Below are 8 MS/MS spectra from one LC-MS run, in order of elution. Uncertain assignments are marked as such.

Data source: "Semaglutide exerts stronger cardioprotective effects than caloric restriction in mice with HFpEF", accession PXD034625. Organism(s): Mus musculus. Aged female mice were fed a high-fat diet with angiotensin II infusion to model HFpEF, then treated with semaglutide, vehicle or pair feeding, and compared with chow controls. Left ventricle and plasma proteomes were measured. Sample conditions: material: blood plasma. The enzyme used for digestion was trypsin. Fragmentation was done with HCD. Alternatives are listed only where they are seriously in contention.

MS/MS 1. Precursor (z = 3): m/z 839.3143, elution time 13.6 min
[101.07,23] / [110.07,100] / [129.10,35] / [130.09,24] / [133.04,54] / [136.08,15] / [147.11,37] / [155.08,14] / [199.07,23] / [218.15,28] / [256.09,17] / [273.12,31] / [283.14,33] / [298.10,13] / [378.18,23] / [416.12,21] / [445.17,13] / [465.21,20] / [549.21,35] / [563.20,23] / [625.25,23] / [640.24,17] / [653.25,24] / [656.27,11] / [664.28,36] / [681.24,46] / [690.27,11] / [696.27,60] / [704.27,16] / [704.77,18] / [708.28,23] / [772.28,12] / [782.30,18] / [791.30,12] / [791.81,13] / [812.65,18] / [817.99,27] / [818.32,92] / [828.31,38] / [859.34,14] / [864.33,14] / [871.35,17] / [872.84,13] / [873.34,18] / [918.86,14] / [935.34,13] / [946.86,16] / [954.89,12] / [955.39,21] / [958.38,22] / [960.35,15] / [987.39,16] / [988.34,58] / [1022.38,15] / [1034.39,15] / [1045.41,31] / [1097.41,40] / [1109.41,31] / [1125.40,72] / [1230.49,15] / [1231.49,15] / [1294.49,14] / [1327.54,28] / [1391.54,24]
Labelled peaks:
ion	m/z
Imm-H	110.07
b9	1125.40
y12^2	696.27
b8	988.34
Imm-C(cam)	133.04
b6	681.24
a9	1097.41
b7	828.31
y1	147.11
y12-64^2	664.28
y1-18	129.10
PGQ internal	283.14
y9	1109.41
y9-64	1045.41
GQS internal	273.12
y12-64	1327.54
y2	218.15
prec-64^3	817.99
a6	653.25
y1-17	130.09
y12	1391.54
y3	378.18
b2	199.07
y5	625.25
b9^2	563.20
Imm-Q	101.07
y6-64	708.28
y8-64	958.38
b4	416.12
y4	465.21
b14-18^2	782.30
b15^2 13C	873.34
b12^2 13C	704.77
b11^2	640.24
y7-64	871.35
b3	256.09
b12^2	704.27
a8	960.35
Imm-Y	136.08
y8	1022.38
y11-64 13C	1231.49
y11-64	1230.49
b15-17^2	864.33
y11	1294.49
PG internal	155.08
C[+57.0215]H internal	298.10
b14^2 13C	791.81
y7	935.34
b15^2	872.84
HFC[+57.0215] internal	445.17
y6	772.28
b14^2	791.30
Proposed sequence: TD[-18.0106]GC[+57.0215]QHFC[+57.0215]HPGQSSYM[+15.9949]C[+57.0215]SC[+57.0215]AK
Confidence in the match: weak
Other possibilities: T[-18.0106]DGC[+57.0215]QHFC[+57.0215]HPGQSSYM[+15.9949]C[+57.0215]SC[+57.0215]AK (very weak)
The site of the modification is ambiguous.
Protein's organism: Mus musculus

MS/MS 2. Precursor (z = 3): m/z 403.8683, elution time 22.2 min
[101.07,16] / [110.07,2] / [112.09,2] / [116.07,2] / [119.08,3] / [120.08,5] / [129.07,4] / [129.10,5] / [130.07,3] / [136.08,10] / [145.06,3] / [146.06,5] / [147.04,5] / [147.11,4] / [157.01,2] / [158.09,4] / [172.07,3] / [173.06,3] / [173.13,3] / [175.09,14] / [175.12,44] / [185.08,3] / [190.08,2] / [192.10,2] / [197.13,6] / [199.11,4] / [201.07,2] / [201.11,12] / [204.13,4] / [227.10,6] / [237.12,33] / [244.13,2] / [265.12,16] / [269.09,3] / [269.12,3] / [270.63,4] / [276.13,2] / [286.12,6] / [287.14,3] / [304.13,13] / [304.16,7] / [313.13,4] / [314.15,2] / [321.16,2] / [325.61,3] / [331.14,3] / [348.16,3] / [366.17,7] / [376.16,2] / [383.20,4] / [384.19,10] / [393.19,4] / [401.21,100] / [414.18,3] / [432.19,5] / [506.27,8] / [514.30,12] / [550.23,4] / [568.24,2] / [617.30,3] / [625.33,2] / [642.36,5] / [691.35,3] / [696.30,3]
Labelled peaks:
ion	m/z
y3	401.21
y1	175.12
a2	237.12
b2	265.12
Imm-Q	101.07
TW[+15.9949] internal	304.13
y3^2	201.11
y4	514.30
y3-17	384.19
Imm-Y	136.08
y2	304.16
b3	366.17
TW[+15.9949]-18 internal	286.12
PE internal	227.10
y5	642.36
TW[+15.9949]Q internal	432.19
PE-28 internal	199.11
b4-18	550.23
y3-18	383.20
y1-17	158.09
W[+15.9949]Q internal	331.14
TW[+15.9949]Q-18 internal	414.18
y2-17	287.14
b5	696.30
b3-18	348.16
b4	568.24
TW[+15.9949]-28 internal	276.13
Imm-R-17	112.09
y5-17	625.33
Proposed sequence: TYTW[+15.9949]QIPER
Confidence in the match: strong
Other possibilities: none close
Mods: oxidation on W4
Calculated monoisotopic mass: 1208.5826 Da
Share of listed intensity explained: 72%
Backbone bonds with an ion: 7 of 8
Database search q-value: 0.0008
Protein's organism: Mus musculus

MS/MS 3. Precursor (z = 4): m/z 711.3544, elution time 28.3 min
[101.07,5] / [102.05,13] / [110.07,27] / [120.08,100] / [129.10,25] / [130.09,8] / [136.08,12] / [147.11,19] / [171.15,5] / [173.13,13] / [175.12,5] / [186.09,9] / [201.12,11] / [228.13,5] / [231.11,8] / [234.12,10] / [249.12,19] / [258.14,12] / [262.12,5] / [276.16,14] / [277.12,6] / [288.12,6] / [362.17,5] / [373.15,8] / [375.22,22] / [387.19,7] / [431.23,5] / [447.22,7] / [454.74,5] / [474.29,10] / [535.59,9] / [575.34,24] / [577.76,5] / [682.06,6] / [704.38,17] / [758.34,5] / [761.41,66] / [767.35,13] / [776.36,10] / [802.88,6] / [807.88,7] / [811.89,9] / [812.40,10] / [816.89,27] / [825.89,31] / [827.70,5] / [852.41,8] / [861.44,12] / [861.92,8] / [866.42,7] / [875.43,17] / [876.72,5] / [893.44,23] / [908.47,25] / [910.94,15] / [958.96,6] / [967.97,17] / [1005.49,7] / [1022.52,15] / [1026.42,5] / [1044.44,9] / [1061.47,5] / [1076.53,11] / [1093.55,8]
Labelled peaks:
ion	m/z
Imm-F	120.08
y7	761.41
b14^2	825.89
b14-18^2	816.89
Imm-H	110.07
y1-18	129.10
y8	908.47
y5	575.34
y3	375.22
y1	147.11
a2	249.12
b17^2	967.97
y6	704.38
b15^2	875.43
y9	1022.52
b16^2	910.94
y2	276.16
a1	102.05
b13-18^2	767.35
VT-28 internal	173.13
Imm-Y	136.08
y2-18	258.14
y10-17	1076.53
VT internal	201.12
b13^2	776.36
y4	474.29
FN-28 internal	234.12
AN internal	186.09
b3-18	373.15
y10	1093.55
y1-17	130.09
b15-18^2	866.42
y9-17	1005.49
GETV internal	387.19
b2	277.12
b17-18^2	958.96
GET internal	288.12
y8^2	454.74
FN internal	262.12
Proposed sequence: EFNSDKEGH[+15.9949]KYVTVVANFGETVVEK
Confidence in the match: weak
Other possibilities: none close

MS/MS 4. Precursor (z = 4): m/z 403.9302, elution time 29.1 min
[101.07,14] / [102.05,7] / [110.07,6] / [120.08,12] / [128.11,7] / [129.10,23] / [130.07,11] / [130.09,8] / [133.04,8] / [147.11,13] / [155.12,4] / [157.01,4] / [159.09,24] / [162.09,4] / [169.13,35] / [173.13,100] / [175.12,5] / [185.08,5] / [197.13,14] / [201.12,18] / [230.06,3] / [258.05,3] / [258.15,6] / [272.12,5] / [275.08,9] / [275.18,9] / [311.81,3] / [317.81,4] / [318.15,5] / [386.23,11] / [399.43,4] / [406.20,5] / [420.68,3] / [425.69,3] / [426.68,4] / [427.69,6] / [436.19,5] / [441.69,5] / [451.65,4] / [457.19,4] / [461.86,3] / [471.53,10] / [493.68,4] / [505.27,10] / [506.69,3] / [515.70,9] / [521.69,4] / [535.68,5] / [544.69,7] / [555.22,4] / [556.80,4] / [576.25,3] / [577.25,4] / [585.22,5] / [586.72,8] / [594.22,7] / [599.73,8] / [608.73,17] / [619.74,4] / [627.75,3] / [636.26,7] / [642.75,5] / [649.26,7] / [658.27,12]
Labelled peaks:
ion	m/z
a2	173.13
Imm-W	159.09
y1-18	129.10
b2	201.12
y10^2	608.73
y1	147.11
y11^2	658.27
y9^2	515.70
y1-17	130.09
Imm-C(cam)	133.04
y10-18^2	599.73
y11-18^2	649.26
SSP internal	272.12
prec-18^4	399.43
y9-18^2	506.69
Proposed sequence: TVPVWSSSPPTC[+57.0215]EK with a calcium ion in place of two protons (+37.947 Da) (unlocalised)
Confidence in the match: weak
Other possibilities: none close

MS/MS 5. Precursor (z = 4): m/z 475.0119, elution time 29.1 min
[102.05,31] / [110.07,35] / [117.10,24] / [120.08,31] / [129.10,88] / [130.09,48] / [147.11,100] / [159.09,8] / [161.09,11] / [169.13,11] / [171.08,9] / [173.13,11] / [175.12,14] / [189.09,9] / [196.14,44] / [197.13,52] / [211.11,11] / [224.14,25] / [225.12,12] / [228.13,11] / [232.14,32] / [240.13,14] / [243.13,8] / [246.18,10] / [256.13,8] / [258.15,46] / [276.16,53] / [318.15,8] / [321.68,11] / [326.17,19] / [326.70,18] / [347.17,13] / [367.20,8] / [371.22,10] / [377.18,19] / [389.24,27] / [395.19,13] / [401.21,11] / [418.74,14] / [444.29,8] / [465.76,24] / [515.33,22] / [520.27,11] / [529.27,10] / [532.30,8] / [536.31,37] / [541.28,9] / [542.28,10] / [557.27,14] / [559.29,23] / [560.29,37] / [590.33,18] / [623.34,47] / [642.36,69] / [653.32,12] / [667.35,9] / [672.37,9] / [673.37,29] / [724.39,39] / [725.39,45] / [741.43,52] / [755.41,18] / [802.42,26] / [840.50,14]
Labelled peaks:
ion	m/z
y6	642.36
y7	741.43
y2	232.14
Imm-F	120.08
b7	802.42
b5	590.33
y8	840.50
y1	175.12
y3	347.17
y6^2	321.68
b10-18^2	520.27
y5	529.27
y7^2	371.22
GPT internal	256.13
Proposed sequence: KFKDAPDGPTVVLT[-18.0106]VDGR
Confidence in the match: moderate
Other possibilities: KFKDAPDGPTVVLTVD[-18.0106]GR (very weak)
The site of the modification is ambiguous.
Protein's organism: Mus musculus

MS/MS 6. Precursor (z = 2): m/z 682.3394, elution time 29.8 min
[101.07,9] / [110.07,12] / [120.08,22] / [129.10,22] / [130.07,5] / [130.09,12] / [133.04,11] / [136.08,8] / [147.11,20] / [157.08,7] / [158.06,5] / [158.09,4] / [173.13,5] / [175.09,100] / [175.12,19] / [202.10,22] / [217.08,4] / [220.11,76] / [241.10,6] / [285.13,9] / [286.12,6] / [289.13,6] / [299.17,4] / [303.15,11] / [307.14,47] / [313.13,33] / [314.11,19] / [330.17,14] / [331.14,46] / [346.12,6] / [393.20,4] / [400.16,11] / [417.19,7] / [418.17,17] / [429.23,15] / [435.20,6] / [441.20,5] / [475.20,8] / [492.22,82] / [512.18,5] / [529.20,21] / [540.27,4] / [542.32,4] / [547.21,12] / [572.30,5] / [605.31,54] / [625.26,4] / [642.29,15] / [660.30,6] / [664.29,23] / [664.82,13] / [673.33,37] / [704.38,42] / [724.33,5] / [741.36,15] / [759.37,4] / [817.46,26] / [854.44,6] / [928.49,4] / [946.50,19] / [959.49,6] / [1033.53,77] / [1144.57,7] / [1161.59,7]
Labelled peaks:
ion	m/z
a1	175.09
y4	492.22
y9	1033.53
y5	605.31
y2	307.14
b2	331.14
y6	704.38
prec-18^2	673.33
b2-18	313.13
y7	817.46
y1-18	129.10
b4-18	529.20
y1	147.11
y8	946.50
b2-17	314.11
b3	418.17
b5-18	642.29
SEIV internal	429.23
b6-18	741.36
SEI internal	330.17
b4	547.21
y1-17	130.09
a2	303.15
Imm-C(cam)	133.04
b3-18	400.16
Imm-Q	101.07
y4-17	475.20
y10-17	1144.57
y10	1161.59
y3-18	417.19
GQC[+57.0215] internal	346.12
y2-18	289.13
b7-18	854.44
y3	435.20
b5	660.30
y10-18^2	572.30
IGQ internal	299.17
SE internal	217.08
y8-18	928.49
b6	759.37
Proposed sequence: W[+15.9949]QSEIVIGQC[+57.0215]K
Confidence in the match: strong
Other possibilities: none close
Mods: oxidation on W1 and carbamidomethylation on C10
Calculated monoisotopic mass: 1362.6602 Da
Share of listed intensity explained: 76%
Backbone bonds with an ion: 10 of 10
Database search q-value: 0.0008
Protein's organism: Mus musculus

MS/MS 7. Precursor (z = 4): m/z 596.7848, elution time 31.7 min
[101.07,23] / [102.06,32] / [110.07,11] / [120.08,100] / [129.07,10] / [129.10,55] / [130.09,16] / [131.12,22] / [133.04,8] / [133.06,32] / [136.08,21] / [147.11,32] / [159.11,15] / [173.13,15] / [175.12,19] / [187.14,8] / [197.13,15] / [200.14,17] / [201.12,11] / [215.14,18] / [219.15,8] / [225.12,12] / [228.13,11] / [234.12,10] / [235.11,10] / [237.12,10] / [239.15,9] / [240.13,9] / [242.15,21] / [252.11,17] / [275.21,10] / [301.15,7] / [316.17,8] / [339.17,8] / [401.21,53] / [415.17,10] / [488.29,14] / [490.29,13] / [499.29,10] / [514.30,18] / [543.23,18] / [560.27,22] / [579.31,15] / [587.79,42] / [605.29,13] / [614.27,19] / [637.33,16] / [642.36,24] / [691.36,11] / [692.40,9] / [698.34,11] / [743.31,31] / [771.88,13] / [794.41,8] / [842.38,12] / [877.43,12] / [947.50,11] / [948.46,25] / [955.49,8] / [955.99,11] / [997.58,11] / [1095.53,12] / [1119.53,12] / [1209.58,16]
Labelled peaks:
ion	m/z
Imm-F	120.08
y1-18	129.10
Imm-E	102.06
y1	147.11
b6	743.31
y8	948.46
Imm-Q	101.07
Imm-Y	136.08
b5	614.27
b4	543.23
b2	252.11
y1-17	130.09
y10	1209.58
y10^2	605.29
y13^2	771.88
y9	1095.53
y7	877.43
b7	842.38
y6	691.36
Imm-H	110.07
y12^2	698.34
b3	415.17
y2	275.21
SVN internal	301.15
Proposed sequence: NHYQAEVFSVNFAE[+57.0215]SEEAKK
Confidence in the match: moderate
Other possibilities: NHYQAEVFSVNFAESEE[+57.0215]AKK (very weak)
The site of the modification is ambiguous.

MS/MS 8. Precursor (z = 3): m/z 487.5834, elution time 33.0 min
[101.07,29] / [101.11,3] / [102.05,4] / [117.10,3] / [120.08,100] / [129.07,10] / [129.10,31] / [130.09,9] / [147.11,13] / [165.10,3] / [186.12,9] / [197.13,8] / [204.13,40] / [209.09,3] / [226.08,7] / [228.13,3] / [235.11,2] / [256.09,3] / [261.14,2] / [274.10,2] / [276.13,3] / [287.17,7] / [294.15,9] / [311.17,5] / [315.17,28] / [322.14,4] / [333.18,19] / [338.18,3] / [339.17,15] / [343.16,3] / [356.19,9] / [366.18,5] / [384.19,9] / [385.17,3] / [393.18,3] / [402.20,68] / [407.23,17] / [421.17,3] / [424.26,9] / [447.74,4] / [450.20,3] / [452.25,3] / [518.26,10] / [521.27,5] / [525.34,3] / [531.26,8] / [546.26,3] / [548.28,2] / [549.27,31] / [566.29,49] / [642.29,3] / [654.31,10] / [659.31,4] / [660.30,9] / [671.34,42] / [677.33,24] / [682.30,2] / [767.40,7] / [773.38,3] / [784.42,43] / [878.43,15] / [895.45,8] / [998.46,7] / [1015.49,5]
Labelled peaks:
ion	m/z
Imm-F	120.08
b4	402.20
y7	784.42
y6	671.34
y2	204.13
y1-18	129.10
b5	549.27
Imm-Q	101.07
y3-18	315.17
b6	677.33
y3	333.18
b6^2	339.17
y1	147.11
y6-17	654.31
b2	186.12
y1-17	130.09
b4-18	384.19
b6-17	660.30
b5-18	531.26
y8-17	895.45
N[-17.0265]Q internal	226.08
y7-17	767.40
b9-17	998.46
b3	287.17
y9-18^2	521.27
b9	1015.49
Imm-E	102.05
b6-18	659.31
y8-18^2	447.74
b4-17	385.17
LN[-17.0265]QL internal	452.25
FQ internal	276.13
GTD-18 internal	256.09
b7-17	773.38
a1	101.11
GTDF internal	421.17
GTD internal	274.10
Proposed sequence: KGTDFQLN[-17.0265]QLEGK
Confidence in the match: weak
Other possibilities: KGTDFQLNQ[-17.0265]LEGK (very weak)
The site of the modification is ambiguous.